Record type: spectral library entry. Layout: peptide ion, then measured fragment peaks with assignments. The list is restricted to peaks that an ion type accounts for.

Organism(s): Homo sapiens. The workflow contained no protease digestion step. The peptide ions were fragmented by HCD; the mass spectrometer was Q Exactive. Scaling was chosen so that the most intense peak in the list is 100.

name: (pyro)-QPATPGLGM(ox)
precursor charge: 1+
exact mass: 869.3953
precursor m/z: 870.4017
ProductMz,abundance,ion
145.097,7,int AT-CO
155.081,6,int PG
166.053,2,y1+
173.092,3,int AT
209.092,2,b2+
223.074,4,y2+
252.134,2,a3+
268.165,10,int PGL
325.187,9,int PGLG
327.166,2,int ATPG
336.158,5,y3+
353.182,3,a4+
363.166,5,b4-H2O+
381.176,25,b4+
393.179,2,y4+
426.234,10,y5-CH4SO+
460.218,3,b5-H2O+
478.229,2,b5+
490.231,100,y5+
507.255,6,a6+
517.240,6,b6-H2O+
535.250,25,b6+
591.279,6,y6+
620.339,2,a7+
630.324,2,b7-H2O+
648.334,4,b7+
687.344,2,b8-H2O+
705.356,2,b8+
852.390,4,parent-H2O+
END
Estimated confidence: high

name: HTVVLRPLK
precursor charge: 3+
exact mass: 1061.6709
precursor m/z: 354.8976
ProductMz,abundance,ion
129.102,93,y1-H2O+
130.086,79,y1-NH3+
147.112,55,y1+
173.128,82,int TV-CO
183.113,16,int TV-H2O
201.123,33,int TV
239.114,66,b2+
338.181,24,b3+
344.716,20,b6-H2O++
348.894,100,parent-H2O+++
357.249,14,y3+
393.243,15,b7-H2O++
402.248,25,b7++
412.789,16,y7++
437.249,16,b4+
449.784,52,b8-H2O++
458.790,65,b8++
463.313,15,y8++
513.351,21,y4+
626.434,55,y5+
725.502,81,y6+
END
Estimated confidence: high